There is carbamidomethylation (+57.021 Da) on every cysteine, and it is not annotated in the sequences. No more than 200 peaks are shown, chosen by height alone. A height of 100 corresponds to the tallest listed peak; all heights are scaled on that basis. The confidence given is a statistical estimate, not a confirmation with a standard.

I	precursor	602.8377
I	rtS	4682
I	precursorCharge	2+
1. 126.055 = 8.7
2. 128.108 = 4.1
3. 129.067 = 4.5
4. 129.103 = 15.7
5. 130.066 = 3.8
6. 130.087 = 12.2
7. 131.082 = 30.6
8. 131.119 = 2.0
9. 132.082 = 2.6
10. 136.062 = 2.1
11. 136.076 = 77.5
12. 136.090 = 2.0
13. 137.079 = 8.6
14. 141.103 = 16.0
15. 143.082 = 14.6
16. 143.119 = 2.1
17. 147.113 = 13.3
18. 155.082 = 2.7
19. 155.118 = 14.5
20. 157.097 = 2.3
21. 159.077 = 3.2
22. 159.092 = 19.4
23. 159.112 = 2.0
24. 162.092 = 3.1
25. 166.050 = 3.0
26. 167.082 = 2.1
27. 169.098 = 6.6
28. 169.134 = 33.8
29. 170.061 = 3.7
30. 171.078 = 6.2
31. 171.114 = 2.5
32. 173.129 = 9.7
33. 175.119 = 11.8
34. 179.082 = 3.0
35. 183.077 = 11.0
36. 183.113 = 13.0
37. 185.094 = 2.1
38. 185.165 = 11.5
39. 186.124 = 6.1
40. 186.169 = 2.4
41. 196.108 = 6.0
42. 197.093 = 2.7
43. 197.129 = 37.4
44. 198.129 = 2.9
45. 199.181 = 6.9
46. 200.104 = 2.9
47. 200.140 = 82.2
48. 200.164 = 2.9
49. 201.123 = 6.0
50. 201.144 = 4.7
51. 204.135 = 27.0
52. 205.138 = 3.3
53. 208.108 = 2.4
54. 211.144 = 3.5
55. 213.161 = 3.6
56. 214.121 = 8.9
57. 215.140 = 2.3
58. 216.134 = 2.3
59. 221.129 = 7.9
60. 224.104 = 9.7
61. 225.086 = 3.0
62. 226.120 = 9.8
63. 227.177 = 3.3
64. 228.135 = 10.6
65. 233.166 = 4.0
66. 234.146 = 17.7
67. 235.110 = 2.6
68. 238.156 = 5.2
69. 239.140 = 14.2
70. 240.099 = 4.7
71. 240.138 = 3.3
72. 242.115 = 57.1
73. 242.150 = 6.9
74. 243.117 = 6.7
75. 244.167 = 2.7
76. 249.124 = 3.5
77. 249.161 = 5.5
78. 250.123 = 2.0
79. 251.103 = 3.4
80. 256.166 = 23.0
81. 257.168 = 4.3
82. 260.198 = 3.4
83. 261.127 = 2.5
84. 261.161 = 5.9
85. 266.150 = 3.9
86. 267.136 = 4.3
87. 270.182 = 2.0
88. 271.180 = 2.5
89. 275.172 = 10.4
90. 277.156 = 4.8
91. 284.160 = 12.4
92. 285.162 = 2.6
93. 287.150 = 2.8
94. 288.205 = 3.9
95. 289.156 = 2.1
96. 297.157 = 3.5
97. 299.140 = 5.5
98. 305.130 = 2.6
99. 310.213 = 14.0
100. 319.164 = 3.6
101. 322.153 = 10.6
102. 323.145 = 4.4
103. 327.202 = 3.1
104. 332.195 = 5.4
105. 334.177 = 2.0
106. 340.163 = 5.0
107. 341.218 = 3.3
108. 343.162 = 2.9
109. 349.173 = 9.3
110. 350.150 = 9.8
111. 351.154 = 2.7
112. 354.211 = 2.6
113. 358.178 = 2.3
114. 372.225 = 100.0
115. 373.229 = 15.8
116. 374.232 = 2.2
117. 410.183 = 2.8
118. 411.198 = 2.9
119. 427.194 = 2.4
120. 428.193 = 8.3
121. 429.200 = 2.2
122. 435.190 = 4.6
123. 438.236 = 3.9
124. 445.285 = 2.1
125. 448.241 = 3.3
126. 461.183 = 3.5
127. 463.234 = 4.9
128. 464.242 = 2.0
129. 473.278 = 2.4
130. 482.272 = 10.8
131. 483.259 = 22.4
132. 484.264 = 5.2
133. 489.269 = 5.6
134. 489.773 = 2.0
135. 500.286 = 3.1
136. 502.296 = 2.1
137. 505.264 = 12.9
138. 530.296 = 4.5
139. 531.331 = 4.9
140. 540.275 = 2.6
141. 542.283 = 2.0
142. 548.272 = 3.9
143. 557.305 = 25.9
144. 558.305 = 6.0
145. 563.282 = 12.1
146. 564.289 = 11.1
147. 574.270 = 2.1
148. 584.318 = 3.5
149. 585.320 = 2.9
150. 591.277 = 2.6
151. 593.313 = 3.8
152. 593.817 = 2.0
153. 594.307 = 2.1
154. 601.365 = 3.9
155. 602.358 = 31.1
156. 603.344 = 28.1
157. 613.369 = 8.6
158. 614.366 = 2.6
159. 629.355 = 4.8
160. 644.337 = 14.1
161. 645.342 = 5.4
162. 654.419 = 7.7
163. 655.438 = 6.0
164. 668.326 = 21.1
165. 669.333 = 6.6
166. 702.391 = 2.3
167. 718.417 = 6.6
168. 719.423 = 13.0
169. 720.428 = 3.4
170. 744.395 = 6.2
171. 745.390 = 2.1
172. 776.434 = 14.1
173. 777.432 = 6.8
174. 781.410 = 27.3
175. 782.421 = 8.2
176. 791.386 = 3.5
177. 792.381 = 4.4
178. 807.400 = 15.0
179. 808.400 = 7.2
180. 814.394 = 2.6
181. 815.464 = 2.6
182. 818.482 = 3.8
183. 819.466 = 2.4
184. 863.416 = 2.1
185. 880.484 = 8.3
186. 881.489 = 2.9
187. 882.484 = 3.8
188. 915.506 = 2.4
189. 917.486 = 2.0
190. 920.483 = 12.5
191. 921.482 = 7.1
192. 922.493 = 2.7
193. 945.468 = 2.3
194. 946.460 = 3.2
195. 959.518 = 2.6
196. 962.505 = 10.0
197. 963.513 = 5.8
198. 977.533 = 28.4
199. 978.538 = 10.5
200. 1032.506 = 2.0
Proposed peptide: NIPVIYGVN[+0.9840]SK [fairly high]
Formula: C55H89N13O17; Matched intensity: 25%; Bond coverage: 9 of 10; Protein: Carboxylic ester hydrolase (A0A8R2AJI1); Neutral mass: 1203.661 Da
Fragment assignments: 147.113: y1 | 234.146: y2 | 349.173: y3 | 448.241: y4 | 505.264: y5 | 668.326: y6 | 781.410: y7 | 880.484: y8 | 977.533: y9 | 489.269: y9++ | 228.135: b2 | 129.103: y1-H2O | 130.087: y1-NH3 | 216.134: y2-H2O | 959.518: y9-H2O | 200.140: a2 | 310.213: internal-IPV | 334.177: internal-IYG | 435.190: internal-YGVN[+0.9840] | 473.278: internal-PVIY | 530.296: internal-PVIYG | 136.076: immonium Y | 137.079: immonium Y isotope | 201.144: a2 isotope | 489.773: y9++ isotope | 669.333: y6 isotope | 881.489: y8 isotope | 978.538: y9 isotope

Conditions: The sample was taken from Bombyx mori. The enzyme used for digestion was trypsin. Tandem mass spectra were obtained on Orbitrap Exploris 480 by means of HCD fragmentation.